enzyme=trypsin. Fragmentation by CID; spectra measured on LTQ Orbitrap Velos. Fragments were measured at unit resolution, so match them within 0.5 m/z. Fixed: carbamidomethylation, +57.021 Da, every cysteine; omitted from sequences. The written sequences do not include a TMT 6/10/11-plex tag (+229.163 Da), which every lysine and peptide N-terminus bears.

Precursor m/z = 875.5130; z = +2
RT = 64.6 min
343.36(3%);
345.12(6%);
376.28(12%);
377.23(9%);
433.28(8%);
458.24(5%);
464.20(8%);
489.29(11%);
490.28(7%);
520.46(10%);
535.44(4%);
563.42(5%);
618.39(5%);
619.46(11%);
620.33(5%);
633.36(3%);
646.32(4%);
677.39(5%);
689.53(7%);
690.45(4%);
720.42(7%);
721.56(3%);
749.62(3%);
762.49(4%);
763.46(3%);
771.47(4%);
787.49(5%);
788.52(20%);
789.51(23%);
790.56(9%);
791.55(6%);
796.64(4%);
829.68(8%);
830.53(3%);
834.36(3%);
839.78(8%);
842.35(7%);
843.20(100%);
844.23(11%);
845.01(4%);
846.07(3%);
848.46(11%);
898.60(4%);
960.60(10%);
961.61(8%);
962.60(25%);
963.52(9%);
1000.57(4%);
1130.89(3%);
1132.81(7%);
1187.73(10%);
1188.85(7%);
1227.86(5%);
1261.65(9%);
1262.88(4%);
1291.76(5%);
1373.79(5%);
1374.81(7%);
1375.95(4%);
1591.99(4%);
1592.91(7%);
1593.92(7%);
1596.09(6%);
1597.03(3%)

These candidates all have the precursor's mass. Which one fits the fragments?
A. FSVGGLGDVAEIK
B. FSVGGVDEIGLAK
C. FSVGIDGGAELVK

Candidate A. Matched b and y fragment ions: 19 for A, 10 for B and 12 for C.

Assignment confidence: 99%
Ions assigned: 376.28 y1, 377.23 b1, 464.20 b2, 489.29 y2, 535.44 a3, 563.42 b3, 618.39 y3, 620.33 b4, 677.39 b5, 689.53 y4, 762.49 a6, 771.47 y5-NH3, 788.52 y5, 960.60 y7, 961.61 y7 iso1, 962.60 b8, 963.52 b8 iso1, 1187.73 y10, 1188.85 y10 iso1, 1261.65 b11, 1373.79 y12, 1374.81 b12, 1375.95 b12 iso1